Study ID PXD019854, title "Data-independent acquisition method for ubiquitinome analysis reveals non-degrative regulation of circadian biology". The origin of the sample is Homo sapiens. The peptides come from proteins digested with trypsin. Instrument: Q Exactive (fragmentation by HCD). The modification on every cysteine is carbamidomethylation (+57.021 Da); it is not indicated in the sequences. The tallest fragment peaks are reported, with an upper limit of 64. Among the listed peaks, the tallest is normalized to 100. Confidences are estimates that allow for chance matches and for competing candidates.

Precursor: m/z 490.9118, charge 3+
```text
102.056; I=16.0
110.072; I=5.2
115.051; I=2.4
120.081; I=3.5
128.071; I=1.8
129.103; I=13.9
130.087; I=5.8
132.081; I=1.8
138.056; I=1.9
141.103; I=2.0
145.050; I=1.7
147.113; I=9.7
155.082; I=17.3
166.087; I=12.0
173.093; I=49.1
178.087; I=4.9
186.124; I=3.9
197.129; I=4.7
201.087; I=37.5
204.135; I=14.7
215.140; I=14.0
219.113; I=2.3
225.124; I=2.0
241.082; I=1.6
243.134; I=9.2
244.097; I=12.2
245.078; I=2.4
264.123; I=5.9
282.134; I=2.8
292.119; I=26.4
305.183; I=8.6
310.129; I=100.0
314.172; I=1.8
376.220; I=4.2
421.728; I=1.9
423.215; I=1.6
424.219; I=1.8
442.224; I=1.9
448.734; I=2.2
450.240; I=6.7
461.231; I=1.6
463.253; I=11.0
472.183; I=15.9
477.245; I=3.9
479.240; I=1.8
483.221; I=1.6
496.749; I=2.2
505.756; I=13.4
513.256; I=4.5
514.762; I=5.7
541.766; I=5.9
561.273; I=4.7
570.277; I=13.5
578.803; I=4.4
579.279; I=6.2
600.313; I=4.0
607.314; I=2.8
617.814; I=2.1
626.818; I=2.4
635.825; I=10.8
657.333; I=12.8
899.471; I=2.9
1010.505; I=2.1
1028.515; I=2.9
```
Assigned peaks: 147.113: y1 +K, 204.135: y2 +G, 305.183: y3 +T, 376.220: y4 +A, 463.253: y5 +S, 600.313: y6 +H, 657.333: y7 +G, 899.471: y8 +K[GG], 450.240: y8^2, 1028.515: y9 +E, 514.762: y9^2, 579.279: y10^2 +E, 635.825: y11^2 +L, 424.219: y11^3, 201.087: b2 +AE, 314.172: b3 +L, 129.103: y1-18, 130.087: y1-17, 186.124: y2-18, 1010.505: y9-18, 505.756: y9-18^2, 570.277: y10-18^2, 626.818: y11-18^2, 173.093: a2, 215.140: internal EL-28, 225.124: internal EL-18, 243.134: internal EL, 102.056: imm(E), 110.072: imm(H)
Top candidate: AELEEK[GG]GHSATGK [99%]
Modified residues: a diglycine remnant of ubiquitin on K6 | Calculated monoisotopic mass: 1469.7110 Da | Share of listed intensity explained: 52% | Bonds covered: 11 of 12 | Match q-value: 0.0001 | Species: Homo sapiens